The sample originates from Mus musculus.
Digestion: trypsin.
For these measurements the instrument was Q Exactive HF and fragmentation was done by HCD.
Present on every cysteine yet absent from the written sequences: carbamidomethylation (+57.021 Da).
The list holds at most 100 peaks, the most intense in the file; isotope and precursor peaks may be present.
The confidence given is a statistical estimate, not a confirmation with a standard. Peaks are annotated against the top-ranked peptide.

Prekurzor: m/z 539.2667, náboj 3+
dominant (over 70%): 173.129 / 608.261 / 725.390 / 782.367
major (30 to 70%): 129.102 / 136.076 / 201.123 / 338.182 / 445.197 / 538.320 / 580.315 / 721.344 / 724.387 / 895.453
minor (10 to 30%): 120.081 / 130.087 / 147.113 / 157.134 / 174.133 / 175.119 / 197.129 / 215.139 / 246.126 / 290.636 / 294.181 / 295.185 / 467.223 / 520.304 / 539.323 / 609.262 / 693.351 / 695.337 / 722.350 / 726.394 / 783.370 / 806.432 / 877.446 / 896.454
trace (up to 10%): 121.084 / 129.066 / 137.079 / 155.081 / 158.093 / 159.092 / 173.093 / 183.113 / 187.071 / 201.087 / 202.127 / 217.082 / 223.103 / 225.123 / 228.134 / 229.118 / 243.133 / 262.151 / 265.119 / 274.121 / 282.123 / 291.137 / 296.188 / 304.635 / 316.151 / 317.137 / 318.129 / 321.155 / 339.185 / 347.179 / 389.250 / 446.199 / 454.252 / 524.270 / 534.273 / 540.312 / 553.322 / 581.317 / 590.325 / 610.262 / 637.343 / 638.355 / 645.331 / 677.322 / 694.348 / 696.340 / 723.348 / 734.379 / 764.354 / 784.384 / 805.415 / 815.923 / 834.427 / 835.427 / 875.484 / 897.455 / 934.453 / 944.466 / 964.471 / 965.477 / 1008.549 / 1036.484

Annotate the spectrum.
136.076 Y immonium, 137.079 Y immonium M+1, 158.093 y1-NH3+, 173.129 internal LS-CO, 174.133 internal LS-CO M+1, 175.119 y1+, 183.113 internal LS-H2O, 201.123 internal LS, 202.127 internal LS M+1, 215.139 internal LE-CO, 223.103 b3++, 225.123 internal LE-H2O, 229.118 internal DL, 243.133 internal LE, 304.635 b4++, 316.151 internal LSD, 317.137 b2+, 321.155 y2-NH3+, 338.182 y2+, 339.185 y2+ M+1, 445.197 b3+, 446.199 b3+ M+1, 467.223 y3+, 580.315 y4+, 581.317 y4+ M+1, 608.261 b4+, 609.262 b4+ M+1, 610.262 b4+ M+2, 677.322 y5-H2O+, 693.351 a5+, 694.348 a5+ M+1, 695.337 y5+, 696.340 y5+ M+1, 721.344 b5+, 722.350 b5+ M+1, 723.348 b5+ M+2, 764.354 y6-H2O+, 782.367 y6+, 783.370 y6+ M+1, 806.432 a6+, 834.427 b6+, 835.427 b6+ M+1, 877.446 y7-H2O+, 895.453 y7+, 896.454 y7+ M+1, 897.455 y7+ M+2, 1008.549 y8+, 1036.484 b8+

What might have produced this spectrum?
RCQYILSDLEYR (99%)

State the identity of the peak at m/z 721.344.
The peak at m/z 721.344 comes from b5+, that is, the first 5 residues (RCQYI), charge 1+.

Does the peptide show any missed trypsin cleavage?
1 missed, following R1.